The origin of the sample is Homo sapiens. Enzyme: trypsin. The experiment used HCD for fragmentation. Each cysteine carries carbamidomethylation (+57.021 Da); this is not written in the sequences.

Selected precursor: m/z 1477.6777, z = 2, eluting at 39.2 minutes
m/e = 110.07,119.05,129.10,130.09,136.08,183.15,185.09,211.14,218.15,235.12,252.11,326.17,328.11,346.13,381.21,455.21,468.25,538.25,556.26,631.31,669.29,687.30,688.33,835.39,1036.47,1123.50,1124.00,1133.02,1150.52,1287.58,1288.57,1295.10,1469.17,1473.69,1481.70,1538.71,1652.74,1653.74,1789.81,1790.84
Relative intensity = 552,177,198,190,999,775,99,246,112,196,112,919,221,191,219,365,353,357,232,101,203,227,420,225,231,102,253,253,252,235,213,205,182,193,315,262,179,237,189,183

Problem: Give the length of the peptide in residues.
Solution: Peptide length = 26 residues.

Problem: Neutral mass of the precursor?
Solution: The expression (m/z − 1.00728) × 2 evaluates to 2953.341 Da.

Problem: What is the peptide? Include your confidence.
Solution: TTYPIDETMIHNGPPHNSNFGYSYAK (almost certain, 99%)

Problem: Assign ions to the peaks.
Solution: 110.07 (imm. H), 129.10 (y1-H2O), 130.09 (y1-NH3), 136.08 (imm. Y), 183.15 (PI-CO internal), 185.09 (b2-H2O), 211.14 (PI internal), 218.15 (y2), 235.12 (PH internal), 252.11 (HN internal), 326.17 (PID internal), 328.11 (DET-H2O internal), 346.13 (DET internal), 381.21 (y3), 455.21 (PIDE internal), 468.25 (y4), 556.26 (PIDET internal), 631.31 (y5), 688.33 (y6), 835.39 (y7), 1036.47 (y9), 1123.50 (y20-H2O++), 1124.00 (y20-NH3++), 1150.52 (y10), 1287.58 (y11), 1295.10 (y23++), 1469.17 (prec-NH3++), 1473.69 (b13), 1481.70 (y13), 1538.71 (y14), 1652.74 (y15), 1653.74 (y15 M+1), 1789.81 (y16)

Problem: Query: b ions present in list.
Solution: b13.

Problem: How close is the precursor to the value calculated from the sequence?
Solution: From the calculated m/z, 1477.6743, an error of +2.3 ppm follows.